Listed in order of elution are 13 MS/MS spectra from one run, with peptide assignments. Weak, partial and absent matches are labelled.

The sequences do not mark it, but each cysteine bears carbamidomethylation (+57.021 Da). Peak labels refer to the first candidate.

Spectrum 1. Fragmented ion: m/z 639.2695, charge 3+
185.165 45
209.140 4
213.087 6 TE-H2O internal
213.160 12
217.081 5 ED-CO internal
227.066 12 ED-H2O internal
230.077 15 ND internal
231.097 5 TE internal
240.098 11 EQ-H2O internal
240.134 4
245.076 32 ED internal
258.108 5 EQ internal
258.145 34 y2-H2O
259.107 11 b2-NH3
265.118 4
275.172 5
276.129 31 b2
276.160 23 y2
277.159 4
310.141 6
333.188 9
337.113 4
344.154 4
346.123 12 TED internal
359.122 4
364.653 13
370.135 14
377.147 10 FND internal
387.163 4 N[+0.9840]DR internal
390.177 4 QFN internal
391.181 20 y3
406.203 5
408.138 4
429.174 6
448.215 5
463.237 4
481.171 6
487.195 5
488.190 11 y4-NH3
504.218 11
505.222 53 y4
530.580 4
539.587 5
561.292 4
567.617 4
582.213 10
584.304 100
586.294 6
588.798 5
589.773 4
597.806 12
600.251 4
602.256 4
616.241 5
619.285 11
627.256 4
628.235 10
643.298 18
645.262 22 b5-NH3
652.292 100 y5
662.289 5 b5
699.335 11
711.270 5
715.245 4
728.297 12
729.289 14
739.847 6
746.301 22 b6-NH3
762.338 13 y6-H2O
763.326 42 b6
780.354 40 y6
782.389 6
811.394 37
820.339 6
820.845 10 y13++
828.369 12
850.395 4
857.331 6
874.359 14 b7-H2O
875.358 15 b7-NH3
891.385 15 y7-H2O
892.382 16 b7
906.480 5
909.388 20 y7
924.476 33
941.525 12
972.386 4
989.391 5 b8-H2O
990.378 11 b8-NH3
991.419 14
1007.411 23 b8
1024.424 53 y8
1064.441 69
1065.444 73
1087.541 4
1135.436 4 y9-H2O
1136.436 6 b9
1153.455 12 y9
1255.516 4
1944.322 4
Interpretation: FQN[+0.9840]DRTEDEQFNDEK
Posterior probability: 90%
Could also be: FQ[+0.9840]NDRTEDEQFNDEK, 5%
Backbone bonds with an ion: 10 of 14

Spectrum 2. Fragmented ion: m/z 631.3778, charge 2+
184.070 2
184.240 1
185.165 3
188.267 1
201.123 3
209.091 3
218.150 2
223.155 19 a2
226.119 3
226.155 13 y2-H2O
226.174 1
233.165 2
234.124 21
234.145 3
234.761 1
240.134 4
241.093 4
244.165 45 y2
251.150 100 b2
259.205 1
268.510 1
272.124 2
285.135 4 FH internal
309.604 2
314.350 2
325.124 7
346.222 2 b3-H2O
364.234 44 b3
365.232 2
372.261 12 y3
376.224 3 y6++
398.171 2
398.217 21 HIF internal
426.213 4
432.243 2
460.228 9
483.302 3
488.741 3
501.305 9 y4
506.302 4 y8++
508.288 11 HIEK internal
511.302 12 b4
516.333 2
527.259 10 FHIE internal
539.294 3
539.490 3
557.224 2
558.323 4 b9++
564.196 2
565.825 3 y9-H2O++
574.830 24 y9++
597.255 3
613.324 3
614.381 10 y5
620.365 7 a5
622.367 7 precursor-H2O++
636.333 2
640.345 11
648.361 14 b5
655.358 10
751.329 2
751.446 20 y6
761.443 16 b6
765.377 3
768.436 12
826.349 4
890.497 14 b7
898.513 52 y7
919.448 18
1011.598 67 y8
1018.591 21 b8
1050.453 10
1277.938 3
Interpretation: LHIFHIEKPK
Posterior probability: 99%
Backbone bonds with an ion: 9 of 9

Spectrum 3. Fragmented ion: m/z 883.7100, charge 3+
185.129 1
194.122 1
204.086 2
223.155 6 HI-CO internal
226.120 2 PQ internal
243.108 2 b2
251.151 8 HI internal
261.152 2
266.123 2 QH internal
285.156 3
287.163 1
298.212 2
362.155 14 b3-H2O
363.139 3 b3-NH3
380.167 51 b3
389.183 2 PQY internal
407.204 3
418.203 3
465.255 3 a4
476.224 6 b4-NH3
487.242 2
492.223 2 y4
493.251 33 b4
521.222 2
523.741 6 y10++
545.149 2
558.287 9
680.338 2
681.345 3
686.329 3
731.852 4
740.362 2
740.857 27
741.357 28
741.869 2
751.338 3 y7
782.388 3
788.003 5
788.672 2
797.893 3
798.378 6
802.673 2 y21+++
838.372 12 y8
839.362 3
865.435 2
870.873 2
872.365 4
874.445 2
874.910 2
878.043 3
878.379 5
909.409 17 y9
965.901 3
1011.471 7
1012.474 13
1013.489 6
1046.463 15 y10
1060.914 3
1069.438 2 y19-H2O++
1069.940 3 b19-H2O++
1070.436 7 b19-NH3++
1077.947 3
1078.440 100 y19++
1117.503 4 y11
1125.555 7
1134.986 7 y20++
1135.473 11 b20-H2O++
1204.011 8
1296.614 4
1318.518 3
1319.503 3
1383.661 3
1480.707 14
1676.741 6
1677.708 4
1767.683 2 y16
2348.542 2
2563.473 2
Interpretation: NQHIPQYCGSCWAHASTSAMADR with an M+1 precursor
Posterior probability: 90%
Backbone bonds with an ion: 10 of 22

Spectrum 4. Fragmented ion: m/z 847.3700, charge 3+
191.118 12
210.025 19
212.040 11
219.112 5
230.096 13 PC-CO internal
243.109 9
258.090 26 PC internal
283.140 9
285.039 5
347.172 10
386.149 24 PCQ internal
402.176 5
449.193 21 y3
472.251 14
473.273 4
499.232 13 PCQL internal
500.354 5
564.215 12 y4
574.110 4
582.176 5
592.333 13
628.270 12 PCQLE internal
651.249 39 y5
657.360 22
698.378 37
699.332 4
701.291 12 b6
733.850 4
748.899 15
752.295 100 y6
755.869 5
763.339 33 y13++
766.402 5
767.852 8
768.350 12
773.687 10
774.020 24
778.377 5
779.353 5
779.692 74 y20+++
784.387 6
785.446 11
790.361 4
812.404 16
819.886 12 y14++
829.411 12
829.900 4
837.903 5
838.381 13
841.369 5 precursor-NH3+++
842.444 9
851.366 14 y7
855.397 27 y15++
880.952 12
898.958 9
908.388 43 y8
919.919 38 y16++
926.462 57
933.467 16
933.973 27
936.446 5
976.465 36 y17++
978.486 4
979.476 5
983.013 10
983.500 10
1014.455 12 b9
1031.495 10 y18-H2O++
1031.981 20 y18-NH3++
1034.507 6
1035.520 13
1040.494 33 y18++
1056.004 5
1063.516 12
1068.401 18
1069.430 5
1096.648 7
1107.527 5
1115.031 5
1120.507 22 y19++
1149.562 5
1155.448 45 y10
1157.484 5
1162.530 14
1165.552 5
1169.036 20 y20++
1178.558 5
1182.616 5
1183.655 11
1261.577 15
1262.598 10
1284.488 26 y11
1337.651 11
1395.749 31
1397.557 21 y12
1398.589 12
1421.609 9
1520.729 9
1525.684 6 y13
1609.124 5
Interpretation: DSPCQLEALKLESCGVTSDNCR with an M+1 precursor
Posterior probability: 90%
Backbone bonds with an ion: 17 of 21

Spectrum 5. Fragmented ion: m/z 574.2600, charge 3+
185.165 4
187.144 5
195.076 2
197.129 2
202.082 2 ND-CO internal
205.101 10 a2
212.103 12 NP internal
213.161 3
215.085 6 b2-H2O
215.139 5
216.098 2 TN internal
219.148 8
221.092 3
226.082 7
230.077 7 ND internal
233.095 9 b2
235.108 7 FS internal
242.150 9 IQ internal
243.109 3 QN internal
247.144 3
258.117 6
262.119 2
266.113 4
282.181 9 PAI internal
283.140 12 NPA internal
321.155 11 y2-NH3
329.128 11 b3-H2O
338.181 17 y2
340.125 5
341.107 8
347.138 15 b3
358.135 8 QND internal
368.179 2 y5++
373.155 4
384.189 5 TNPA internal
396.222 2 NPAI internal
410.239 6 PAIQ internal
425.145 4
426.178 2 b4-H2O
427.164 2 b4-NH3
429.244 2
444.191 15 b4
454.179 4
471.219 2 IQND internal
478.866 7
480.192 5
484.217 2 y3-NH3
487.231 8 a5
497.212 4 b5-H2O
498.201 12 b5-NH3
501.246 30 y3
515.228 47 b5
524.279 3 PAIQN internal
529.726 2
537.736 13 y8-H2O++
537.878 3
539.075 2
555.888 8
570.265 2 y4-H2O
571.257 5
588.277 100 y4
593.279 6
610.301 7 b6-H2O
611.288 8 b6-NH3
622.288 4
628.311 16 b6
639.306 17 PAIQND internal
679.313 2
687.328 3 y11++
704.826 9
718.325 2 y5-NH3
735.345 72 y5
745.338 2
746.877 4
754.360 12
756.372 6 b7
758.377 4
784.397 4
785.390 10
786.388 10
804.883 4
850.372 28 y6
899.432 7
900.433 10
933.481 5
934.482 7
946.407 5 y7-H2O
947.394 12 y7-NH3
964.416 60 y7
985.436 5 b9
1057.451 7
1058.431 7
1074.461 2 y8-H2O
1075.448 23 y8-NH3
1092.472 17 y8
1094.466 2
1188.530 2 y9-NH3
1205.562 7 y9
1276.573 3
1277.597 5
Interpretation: MTNPAIQNDFSYYR with an M+1 precursor
Posterior probability: 90%
Backbone bonds with an ion: 11 of 13

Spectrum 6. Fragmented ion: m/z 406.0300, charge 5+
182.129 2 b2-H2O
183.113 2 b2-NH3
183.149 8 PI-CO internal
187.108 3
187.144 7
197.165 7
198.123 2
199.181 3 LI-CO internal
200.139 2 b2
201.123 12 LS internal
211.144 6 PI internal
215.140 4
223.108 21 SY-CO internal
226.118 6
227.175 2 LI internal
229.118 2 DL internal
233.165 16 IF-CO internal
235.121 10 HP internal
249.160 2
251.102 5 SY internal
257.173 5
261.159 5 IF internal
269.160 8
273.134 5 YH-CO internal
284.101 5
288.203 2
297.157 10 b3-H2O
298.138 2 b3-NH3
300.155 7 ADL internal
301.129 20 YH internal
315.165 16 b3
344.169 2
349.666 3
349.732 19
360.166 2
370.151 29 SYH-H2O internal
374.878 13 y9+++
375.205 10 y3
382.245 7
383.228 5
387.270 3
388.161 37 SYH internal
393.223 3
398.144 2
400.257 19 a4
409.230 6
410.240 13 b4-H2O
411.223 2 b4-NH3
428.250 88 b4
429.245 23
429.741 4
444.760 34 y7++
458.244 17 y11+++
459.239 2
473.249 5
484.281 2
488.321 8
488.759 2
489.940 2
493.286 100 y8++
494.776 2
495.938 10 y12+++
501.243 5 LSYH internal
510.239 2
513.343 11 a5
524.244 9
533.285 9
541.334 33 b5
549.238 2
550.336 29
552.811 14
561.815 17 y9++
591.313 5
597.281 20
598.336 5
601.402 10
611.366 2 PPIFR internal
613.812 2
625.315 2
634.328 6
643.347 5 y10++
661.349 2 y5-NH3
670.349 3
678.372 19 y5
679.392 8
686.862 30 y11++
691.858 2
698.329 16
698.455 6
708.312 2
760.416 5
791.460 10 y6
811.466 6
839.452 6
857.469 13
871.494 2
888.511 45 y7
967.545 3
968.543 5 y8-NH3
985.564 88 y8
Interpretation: KADLILSYHPPIFRPMK
Posterior probability: 99%
Backbone bonds with an ion: 12 of 16

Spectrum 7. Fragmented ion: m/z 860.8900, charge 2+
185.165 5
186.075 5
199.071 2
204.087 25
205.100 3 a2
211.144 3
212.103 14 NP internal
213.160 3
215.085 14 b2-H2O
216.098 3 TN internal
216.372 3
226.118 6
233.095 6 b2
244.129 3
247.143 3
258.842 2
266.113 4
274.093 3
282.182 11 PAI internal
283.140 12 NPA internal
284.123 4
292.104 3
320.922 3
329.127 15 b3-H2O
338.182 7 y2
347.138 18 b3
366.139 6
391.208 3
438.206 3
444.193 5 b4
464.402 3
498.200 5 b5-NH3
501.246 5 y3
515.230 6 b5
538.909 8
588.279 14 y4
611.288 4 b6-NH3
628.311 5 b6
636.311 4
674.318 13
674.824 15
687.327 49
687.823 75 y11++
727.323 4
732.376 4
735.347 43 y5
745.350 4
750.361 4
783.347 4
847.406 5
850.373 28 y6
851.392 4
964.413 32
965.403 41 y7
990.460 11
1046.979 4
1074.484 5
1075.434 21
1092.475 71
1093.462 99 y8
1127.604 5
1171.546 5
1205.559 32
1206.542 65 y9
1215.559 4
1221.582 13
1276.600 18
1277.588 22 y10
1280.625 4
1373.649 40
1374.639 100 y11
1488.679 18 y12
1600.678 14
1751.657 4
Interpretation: MTNPAIQN[+0.9840]DFSYYR
Posterior probability: 60%
Could also be: MTNPAIQ[+0.9840]NDFSYYR, 30%

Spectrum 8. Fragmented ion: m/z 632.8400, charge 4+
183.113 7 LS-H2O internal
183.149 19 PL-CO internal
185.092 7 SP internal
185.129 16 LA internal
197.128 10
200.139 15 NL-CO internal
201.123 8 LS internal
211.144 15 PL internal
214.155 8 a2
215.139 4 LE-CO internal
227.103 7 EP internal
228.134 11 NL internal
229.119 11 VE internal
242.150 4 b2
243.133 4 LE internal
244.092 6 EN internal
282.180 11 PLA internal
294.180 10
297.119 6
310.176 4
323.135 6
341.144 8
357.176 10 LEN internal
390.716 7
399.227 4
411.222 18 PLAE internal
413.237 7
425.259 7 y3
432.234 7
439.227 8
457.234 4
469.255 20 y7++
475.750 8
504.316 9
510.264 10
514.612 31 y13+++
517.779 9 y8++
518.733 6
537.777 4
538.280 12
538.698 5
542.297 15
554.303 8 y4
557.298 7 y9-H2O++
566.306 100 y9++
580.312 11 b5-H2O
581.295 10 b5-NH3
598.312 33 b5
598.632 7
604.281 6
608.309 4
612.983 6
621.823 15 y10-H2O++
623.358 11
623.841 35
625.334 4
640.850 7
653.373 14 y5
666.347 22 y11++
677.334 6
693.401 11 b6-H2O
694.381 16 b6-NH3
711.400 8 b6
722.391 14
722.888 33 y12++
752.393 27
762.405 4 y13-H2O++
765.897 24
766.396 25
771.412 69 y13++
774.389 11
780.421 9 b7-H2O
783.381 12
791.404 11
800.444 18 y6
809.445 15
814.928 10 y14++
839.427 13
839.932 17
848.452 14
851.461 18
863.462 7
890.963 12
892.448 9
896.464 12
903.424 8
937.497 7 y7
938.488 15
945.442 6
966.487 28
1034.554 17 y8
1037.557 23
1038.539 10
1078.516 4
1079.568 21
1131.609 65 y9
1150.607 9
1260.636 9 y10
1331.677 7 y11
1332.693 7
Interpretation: QILENLSTSPLAEPPHFVEHIR with an M+1 precursor
Posterior probability: 90%
Backbone bonds with an ion: 15 of 21

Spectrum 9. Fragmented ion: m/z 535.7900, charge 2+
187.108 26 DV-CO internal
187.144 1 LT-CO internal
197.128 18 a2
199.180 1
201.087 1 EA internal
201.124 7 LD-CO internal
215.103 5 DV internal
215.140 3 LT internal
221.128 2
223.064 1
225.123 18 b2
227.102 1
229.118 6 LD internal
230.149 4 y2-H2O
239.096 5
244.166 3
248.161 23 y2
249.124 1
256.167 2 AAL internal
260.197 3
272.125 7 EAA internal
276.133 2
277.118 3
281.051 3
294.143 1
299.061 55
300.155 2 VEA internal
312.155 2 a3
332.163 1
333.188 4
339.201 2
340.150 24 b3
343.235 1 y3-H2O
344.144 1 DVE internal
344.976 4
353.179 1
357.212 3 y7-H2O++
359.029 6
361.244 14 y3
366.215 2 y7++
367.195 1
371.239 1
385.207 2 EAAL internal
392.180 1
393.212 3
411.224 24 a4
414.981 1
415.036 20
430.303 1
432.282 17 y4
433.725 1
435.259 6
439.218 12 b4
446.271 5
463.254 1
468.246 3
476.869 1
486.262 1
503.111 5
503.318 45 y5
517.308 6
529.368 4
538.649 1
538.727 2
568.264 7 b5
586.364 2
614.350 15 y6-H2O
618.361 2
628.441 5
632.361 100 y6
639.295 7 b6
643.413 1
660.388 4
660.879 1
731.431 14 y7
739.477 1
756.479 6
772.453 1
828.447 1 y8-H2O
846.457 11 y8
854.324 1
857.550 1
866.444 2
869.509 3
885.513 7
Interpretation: [-17.0265]-QLDVEAALTK
Posterior probability: 99%
Backbone bonds with an ion: 7 of 9

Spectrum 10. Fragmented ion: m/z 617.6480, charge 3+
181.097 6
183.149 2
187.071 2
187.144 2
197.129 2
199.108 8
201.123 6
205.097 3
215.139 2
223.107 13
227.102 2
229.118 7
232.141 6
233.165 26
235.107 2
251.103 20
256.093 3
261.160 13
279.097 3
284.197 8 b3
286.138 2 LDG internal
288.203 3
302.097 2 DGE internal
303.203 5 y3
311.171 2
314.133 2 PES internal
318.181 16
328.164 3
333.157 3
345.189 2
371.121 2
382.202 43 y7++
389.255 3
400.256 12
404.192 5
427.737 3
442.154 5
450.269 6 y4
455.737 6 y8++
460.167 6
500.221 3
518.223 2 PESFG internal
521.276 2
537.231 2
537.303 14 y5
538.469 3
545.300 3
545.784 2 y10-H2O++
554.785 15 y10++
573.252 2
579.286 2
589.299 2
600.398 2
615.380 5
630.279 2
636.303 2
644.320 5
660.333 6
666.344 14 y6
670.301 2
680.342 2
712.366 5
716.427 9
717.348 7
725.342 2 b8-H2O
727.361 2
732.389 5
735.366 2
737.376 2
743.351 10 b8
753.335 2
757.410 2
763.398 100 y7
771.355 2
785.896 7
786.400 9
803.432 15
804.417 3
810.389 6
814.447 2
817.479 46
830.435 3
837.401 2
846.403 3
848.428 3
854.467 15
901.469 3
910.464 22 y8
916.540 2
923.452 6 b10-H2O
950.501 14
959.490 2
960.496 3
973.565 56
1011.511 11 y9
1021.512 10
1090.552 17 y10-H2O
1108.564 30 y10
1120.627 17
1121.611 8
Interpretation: GILDGESAPTFPESFGVK
Posterior probability: 99%
Backbone bonds with an ion: 9 of 17

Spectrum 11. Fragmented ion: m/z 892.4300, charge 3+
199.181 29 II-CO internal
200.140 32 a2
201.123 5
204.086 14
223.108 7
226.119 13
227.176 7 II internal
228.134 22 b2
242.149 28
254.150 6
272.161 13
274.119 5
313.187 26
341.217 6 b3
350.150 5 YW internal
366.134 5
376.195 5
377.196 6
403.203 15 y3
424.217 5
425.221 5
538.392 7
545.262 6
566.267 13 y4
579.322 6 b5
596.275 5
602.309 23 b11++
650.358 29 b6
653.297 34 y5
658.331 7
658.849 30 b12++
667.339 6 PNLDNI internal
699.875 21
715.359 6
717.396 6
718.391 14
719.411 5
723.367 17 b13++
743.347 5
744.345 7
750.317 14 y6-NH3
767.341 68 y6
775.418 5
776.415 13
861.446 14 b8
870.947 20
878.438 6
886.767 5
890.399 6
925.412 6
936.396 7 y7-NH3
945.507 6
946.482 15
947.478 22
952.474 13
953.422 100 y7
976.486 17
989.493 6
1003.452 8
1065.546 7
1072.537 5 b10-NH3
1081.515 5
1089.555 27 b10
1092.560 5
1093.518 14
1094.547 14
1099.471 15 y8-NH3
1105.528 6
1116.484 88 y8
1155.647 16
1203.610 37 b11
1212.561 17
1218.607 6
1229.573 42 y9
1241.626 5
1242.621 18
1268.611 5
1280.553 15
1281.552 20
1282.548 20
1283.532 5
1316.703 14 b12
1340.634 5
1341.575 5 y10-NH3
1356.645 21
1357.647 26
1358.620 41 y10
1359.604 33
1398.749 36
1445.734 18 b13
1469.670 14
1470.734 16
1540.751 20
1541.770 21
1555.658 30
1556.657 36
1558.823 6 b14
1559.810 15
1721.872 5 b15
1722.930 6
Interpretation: NIITHAPNLDNIELYWNSYNNR with an M+1 precursor
Posterior probability: 90%
Backbone bonds with an ion: 15 of 21

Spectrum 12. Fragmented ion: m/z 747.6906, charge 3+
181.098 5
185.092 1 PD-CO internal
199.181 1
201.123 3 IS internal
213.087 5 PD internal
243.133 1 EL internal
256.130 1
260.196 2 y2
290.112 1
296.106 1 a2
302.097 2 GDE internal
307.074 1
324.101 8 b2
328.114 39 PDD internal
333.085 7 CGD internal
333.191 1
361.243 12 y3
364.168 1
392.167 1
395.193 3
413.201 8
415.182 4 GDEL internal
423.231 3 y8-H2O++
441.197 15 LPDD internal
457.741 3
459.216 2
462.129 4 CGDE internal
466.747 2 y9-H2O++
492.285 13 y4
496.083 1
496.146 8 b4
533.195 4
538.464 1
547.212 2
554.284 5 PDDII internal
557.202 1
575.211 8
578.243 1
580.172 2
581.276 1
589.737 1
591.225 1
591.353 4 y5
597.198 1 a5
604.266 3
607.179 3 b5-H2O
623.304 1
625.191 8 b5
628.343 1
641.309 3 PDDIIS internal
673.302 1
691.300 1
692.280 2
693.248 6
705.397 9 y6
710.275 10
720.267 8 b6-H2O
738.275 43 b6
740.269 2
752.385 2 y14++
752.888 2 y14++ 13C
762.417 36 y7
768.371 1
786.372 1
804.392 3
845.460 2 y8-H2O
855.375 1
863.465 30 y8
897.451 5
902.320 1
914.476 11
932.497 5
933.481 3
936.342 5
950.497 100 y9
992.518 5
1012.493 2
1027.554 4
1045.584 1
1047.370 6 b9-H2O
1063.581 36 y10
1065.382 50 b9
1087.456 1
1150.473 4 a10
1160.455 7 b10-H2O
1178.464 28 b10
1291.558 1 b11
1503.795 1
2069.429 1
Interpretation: YCGDELPDDIISTGNVMTLK
Posterior probability: 99%
Backbone bonds with an ion: 14 of 19

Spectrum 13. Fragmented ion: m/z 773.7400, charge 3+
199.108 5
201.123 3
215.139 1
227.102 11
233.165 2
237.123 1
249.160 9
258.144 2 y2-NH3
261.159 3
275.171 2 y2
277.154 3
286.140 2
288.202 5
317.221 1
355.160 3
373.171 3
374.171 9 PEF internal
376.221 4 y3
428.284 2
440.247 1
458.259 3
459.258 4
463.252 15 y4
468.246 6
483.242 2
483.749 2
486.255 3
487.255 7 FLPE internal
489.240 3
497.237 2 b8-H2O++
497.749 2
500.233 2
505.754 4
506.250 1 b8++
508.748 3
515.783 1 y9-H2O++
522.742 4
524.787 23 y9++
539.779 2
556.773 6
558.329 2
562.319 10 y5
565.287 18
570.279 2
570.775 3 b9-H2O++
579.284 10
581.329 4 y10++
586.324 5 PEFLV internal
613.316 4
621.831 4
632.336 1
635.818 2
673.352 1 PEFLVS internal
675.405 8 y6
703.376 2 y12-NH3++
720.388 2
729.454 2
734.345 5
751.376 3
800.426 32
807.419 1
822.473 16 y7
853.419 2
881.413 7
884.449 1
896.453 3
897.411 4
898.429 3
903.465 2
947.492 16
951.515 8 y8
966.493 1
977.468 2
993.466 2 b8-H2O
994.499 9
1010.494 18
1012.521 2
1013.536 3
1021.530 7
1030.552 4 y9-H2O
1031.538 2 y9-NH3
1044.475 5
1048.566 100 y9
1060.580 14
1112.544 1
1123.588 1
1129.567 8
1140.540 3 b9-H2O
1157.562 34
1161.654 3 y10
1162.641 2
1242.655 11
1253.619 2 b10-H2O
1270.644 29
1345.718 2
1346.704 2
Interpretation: [+42.0106]-LYGEKTYNFLPEFLVSTQK
Posterior probability: 98%
Backbone bonds with an ion: 10 of 18

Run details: The sample comes from Homo sapiens. Experimental condition: material: exosomes (extracellular vesicles) from AML blasts; clinical group: acute myeloid leukemia; method: LC-MS/MS, Q Exactive. Proteins were proteolysed with trypsin. Fragmented by HCD.